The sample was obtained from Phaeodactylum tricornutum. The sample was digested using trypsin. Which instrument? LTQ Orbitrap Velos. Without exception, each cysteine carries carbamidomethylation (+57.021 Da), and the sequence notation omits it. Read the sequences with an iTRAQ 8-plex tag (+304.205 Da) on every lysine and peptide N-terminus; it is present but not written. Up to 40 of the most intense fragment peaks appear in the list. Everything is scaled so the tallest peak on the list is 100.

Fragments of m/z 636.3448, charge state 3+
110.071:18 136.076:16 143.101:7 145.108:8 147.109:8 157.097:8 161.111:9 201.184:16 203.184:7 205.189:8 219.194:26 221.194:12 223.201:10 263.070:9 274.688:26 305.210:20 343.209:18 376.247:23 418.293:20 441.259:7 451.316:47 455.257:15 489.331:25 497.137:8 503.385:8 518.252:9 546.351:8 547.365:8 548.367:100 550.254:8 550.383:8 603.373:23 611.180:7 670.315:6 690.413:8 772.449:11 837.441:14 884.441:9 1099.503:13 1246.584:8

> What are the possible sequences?
AINSM(+15.99)M(+15.99)DFLPK
Confidence in the match: very strong, 99%

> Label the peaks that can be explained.
m/z 263.070: internal M(+15.99)D
m/z 274.688: y2(2+)
m/z 305.210: tag ion
m/z 376.247: b1
m/z 451.316: y1
m/z 489.331: b2
m/z 497.137: internal SM(+15.99)M(+15.99)D
m/z 548.367: y2
m/z 603.373: b3
m/z 690.413: b4
m/z 837.441: b5
m/z 1099.503: b7

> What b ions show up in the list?
b1, b2, b3, b4, b5 and b7.